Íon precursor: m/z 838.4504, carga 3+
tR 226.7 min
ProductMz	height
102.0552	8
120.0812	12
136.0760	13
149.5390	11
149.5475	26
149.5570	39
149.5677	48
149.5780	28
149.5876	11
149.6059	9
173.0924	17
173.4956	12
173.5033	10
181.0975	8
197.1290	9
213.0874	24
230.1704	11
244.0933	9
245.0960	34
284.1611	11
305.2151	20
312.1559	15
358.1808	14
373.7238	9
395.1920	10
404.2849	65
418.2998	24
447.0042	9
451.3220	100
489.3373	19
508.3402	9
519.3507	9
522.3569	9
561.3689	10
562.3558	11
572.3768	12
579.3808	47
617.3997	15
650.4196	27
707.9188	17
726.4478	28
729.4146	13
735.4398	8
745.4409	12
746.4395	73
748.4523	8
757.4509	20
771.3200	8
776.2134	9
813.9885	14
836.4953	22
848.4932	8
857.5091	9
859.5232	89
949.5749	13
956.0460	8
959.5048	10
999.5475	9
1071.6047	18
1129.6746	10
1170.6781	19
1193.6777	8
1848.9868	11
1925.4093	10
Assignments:
y1 451.32
y2 579.38
y3 726.45
y6 999.55
b1 418.30
b2 489.34
b3 617.40
b4 746.44
b5 859.52
b7 1071.60
b8 1170.68
y2-H2O 561.37
y2-NH3 562.36
b4-NH3 729.41
int. PDV 312.16
immonium E 102.06
immonium F 120.08
tag ion 305.22
Call: [TMTpro]-LAQELPDVTNEDSAFQK[TMTpro] (0.99)
PTMs: a TMTpro tag on the N-terminus and a TMTpro tag on K17 | Monoisotopic mass: 2512.3306 Da | Mass error: -0.5 ppm | Bond coverage: 11 of 16 | Protein: Regulator of microtubule dynamics protein 3 (Rmdn3, Q3UJU9) | Residues: 444-460 | Species: Mus musculus

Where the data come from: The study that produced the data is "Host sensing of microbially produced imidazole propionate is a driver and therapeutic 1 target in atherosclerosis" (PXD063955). Origin (species): Mus musculus. Protease for the digest: trypsin. The measurements used Orbitrap Fusion as the mass spectrometer and HCD for fragmentation.